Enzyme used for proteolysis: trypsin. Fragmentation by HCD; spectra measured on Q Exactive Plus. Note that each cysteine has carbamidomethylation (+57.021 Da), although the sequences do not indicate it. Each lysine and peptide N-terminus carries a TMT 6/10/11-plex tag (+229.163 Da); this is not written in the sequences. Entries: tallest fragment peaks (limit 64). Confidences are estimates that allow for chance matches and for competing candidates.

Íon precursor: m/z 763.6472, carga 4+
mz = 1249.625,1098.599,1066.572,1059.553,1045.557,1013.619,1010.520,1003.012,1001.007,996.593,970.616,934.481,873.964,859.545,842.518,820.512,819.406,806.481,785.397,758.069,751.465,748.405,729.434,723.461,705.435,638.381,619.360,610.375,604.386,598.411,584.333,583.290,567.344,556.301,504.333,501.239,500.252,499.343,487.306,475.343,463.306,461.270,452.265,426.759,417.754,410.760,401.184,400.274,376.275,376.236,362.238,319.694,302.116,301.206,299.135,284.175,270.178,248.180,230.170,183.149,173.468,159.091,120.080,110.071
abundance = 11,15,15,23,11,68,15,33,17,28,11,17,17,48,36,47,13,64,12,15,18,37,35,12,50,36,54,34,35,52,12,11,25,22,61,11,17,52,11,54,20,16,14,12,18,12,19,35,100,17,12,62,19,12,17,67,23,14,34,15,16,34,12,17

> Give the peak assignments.
110.071 is imm(H) | 159.091 is imm(W) | 230.170 is intact tag | 284.175 is b3++ | 319.694 is b4++ | 376.236 is b5++ | 376.275 is y1 | 417.754 is b6-H2O++ | 426.759 is b6++ | 461.270 is b7-H2O++ | 487.306 is y2-NH3 | 504.333 is y2 | 567.344 is b3 | 584.333 is b9++ | 619.360 is y3 | 638.381 is b4 | 748.405 is y4 | 751.465 is b5 | 934.481 is y5 | 1003.012 is b16++ | 1059.553 is b17++ | 1249.625 is y8

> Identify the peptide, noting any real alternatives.
- LSHAITSLDEQLQHSDLWEN(deam)QK (0.98)

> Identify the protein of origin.
NAD-specific glutamate dehydrogenase (CTHT_0027020, G0S6V6, Chaetomium thermophilum), residues 1010 to 1031.

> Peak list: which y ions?
y1, y2, y3, y4, y5 and y8.